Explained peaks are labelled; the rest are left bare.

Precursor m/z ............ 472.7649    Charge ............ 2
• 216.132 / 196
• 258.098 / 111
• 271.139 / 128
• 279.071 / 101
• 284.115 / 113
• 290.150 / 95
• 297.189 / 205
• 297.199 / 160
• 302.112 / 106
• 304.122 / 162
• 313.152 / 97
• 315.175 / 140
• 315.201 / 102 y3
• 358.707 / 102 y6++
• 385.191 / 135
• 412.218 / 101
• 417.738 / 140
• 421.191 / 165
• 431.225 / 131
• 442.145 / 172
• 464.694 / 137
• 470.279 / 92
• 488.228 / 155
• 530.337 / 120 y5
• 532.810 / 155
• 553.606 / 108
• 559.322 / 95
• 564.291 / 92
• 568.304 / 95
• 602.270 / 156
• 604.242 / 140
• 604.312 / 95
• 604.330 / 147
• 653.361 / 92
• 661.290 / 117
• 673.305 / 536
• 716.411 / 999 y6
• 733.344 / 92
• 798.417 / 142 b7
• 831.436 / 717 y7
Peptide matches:
- IDWSKPAK, confident, 99%
Formula: C44H69N11O12
Error: +2.7 ppm
Share of listed intensity explained: 31%
Backbone bonds with an ion: 5 of 7
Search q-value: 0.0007
Protein match: Methionyl-tRNA formyltransferase (fmt, Q576T0)
Location: 212-219
Organism: Brucella abortus
Observed mass: 943.515 Da
Order not shown by the fragments: S4-K5, P6-A7

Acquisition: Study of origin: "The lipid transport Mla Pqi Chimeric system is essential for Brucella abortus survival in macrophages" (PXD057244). The sample material stems from Brucella abortus. Sample conditions: material: cell lysate; extract: Strep-tag affinity pull-down of MpcA (MagStrep XT beads). The sample was digested using trypsin. Measured on timsTOF Pro.